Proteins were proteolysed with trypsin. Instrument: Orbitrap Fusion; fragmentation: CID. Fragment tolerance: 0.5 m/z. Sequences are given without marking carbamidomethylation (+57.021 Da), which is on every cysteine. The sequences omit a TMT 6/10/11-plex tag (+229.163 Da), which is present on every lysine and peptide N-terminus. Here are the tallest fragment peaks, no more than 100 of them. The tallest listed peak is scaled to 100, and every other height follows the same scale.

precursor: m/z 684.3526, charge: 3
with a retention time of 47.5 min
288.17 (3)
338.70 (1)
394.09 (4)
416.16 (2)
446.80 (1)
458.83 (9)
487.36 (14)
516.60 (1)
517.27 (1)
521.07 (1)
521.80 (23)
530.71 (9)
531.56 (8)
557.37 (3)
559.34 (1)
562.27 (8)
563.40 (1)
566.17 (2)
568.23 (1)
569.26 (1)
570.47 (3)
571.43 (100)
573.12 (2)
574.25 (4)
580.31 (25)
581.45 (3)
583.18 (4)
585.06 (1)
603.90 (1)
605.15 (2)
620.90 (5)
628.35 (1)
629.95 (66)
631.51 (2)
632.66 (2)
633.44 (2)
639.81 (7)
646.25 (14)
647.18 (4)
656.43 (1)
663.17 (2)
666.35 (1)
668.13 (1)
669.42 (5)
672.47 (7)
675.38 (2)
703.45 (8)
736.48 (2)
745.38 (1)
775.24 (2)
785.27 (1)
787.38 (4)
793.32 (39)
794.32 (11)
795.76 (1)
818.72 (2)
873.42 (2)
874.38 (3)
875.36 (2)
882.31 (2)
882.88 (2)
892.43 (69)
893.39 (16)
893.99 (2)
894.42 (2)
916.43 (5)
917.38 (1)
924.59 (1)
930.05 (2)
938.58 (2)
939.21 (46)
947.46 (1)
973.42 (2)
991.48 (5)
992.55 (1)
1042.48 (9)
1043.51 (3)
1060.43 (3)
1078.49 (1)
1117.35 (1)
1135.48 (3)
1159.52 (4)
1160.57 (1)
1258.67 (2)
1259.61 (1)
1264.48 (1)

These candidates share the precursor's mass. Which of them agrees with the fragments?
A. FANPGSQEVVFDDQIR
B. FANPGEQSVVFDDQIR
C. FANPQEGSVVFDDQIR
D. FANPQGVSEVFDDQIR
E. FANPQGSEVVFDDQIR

Best fit: C
Ion matches (b and y): 14 for A, 17 for B, 21 for C, 15 for D and 17 for E.

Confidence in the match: 99%
Fragment assignments: 288.17 = y2 | 458.83 = b6^2 | 487.36 = y8-H2O^2 or b7^2 | 521.80 = b8-H2O^2 | 530.71 = b8^2 or y9-H2O^2 | 562.27 = b3 | 563.40 = b3 13C | 571.43 = b9-H2O^2 | 580.31 = b9^2 | 620.90 = b10-H2O^2 | 629.95 = b10^2 | 646.25 = y5 | 647.18 = y5 13C | 703.45 = b11^2 | 736.48 = y13-H2O^2 | 787.38 = b5 | 793.32 = y6 | 794.32 = y6 13C | 874.38 = y7-H2O | 892.43 = y7 | 893.39 = y7 13C | 916.43 = b6 | 917.38 = b6 13C | 939.21 = b15^2 | 973.42 = b7 | 991.48 = y8 | 992.55 = y8 13C | 1042.48 = b8-H2O | 1043.51 = b8-H2O 13C | 1060.43 = b8 | 1135.48 = y10 | 1159.52 = b9 | 1160.57 = b9 13C